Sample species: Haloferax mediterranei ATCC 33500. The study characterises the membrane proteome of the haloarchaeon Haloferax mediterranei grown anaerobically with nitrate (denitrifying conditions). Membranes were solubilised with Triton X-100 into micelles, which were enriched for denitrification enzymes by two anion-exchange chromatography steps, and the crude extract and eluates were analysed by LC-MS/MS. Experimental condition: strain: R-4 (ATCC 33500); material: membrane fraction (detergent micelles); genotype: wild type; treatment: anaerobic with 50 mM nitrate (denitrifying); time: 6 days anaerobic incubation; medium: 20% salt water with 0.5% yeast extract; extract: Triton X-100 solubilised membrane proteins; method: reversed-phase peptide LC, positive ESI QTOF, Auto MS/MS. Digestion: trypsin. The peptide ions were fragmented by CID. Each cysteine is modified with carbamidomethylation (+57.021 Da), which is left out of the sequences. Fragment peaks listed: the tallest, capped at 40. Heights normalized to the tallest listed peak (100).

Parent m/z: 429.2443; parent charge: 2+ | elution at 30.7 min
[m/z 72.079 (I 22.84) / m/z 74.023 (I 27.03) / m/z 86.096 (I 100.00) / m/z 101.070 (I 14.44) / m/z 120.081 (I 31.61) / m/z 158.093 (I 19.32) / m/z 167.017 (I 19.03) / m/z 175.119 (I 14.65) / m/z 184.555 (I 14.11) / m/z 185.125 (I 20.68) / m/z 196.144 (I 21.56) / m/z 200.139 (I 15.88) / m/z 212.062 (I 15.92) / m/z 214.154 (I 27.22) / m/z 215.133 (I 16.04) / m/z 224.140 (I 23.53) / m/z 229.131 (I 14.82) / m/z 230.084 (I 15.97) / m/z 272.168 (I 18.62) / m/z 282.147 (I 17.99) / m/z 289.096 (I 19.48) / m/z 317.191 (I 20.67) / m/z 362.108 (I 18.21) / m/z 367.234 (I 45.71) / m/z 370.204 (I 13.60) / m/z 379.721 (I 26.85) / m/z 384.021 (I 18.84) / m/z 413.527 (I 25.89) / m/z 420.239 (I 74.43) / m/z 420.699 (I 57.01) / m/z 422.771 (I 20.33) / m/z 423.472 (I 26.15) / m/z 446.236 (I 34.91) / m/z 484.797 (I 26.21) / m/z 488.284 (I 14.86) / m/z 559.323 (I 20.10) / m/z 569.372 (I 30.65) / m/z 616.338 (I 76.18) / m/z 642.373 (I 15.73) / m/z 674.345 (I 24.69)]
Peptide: QLGIEAAR [99%]
Mass error: -3.1 ppm; Matched intensity: 42%; Backbone bonds with an ion: 5 of 7; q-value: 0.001; Neutral mass: 856.474 Da
Assignments:
[m/z 72.079 (I 22.84) (none) / m/z 74.023 (I 27.03) (none) / m/z 86.096 (I 100.00) (imm. L/I) / m/z 101.070 (I 14.44) (a1+) / m/z 120.081 (I 31.61) (none) / m/z 158.093 (I 19.32) (y1-NH3+) / m/z 167.017 (I 19.03) (none) / m/z 175.119 (I 14.65) (y1+) / m/z 184.555 (I 14.11) (none) / m/z 185.125 (I 20.68) (none) / m/z 196.144 (I 21.56) (none) / m/z 200.139 (I 15.88) (none) / m/z 212.062 (I 15.92) (none) / m/z 214.154 (I 27.22) (a2+) / m/z 215.133 (I 16.04) (none) / m/z 224.140 (I 23.53) (b2-H2O+) / m/z 229.131 (I 14.82) (y2-NH3+) / m/z 230.084 (I 15.97) (none) / m/z 272.168 (I 18.62) (none) / m/z 282.147 (I 17.99) (b3-NH3+) / m/z 289.096 (I 19.48) (none) / m/z 317.191 (I 20.67) (y3+) / m/z 362.108 (I 18.21) (none) / m/z 367.234 (I 45.71) (none) / m/z 370.204 (I 13.60) (none) / m/z 379.721 (I 26.85) (none) / m/z 384.021 (I 18.84) (none) / m/z 413.527 (I 25.89) (none) / m/z 420.239 (I 74.43) (parent-H2O++) / m/z 420.699 (I 57.01) (none) / m/z 422.771 (I 20.33) (none) / m/z 423.472 (I 26.15) (none) / m/z 446.236 (I 34.91) (y4+) / m/z 484.797 (I 26.21) (none) / m/z 488.284 (I 14.86) (none) / m/z 559.323 (I 20.10) (y5+) / m/z 569.372 (I 30.65) (none) / m/z 616.338 (I 76.18) (y6+) / m/z 642.373 (I 15.73) (none) / m/z 674.345 (I 24.69) (none)]